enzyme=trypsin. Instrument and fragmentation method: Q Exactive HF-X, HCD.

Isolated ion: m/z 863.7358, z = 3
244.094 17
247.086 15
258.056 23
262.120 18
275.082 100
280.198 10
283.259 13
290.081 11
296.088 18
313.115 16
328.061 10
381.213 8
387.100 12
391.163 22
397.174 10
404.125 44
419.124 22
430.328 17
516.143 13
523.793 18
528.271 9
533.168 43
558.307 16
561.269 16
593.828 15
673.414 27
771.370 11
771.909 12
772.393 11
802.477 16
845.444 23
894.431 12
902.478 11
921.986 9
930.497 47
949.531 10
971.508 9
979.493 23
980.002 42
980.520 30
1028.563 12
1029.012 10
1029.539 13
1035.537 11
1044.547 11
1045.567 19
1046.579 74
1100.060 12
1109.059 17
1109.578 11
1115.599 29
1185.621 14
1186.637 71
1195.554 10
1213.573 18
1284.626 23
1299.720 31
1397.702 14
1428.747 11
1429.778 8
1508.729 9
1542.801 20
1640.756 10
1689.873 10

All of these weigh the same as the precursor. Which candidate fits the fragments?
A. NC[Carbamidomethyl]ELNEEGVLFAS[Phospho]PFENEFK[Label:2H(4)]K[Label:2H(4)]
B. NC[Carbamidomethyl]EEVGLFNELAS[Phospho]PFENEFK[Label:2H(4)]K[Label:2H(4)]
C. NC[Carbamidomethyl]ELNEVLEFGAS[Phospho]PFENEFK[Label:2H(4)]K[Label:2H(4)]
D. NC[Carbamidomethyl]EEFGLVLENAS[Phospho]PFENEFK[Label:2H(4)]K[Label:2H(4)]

B - NC[Carbamidomethyl]EEVGLFNELAS[Phospho]PFENEFK[Label:2H(4)]K[Label:2H(4)].

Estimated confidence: confident, 99%
Fragment matches: internal NE 244.094, a2+ 247.086, b2-NH3+ 258.056, internal FN 262.120, b2+ 275.082, internal FK[Label:2H(4)] 280.198, y2+ 283.259, internal C[Carbamidomethyl]E 290.081, b3-NH3+ 387.100, internal FNE 391.163, b3+ 404.125, internal C[Carbamidomethyl]EE 419.124, y3+ 430.328, b4-NH3+ 516.143, y8++ 523.793, b4+ 533.168, y9-H3PO4++ 558.307, y10-H3PO4++ 593.828, y5+ 673.414, y13-H3PO4++ 771.909, y14-H3PO4++ 845.444, y14++ 894.431, y16-H3PO4++ 930.497, y7+ 949.531, y16++ 979.493, y16++ isotope 980.002, y8-H2O+ 1028.563, y17++ 1029.012, y18-H3PO4++ 1044.547, y8+ 1046.579, y9-H3PO4+ 1115.599, y10-H3PO4+ 1186.637, y9+ 1213.573, y10+ 1284.626, y11-H3PO4+ 1299.720, y11+ 1397.702, y12-H2O+ 1508.729, y13-H3PO4+ 1542.801, y14-H3PO4+ 1689.873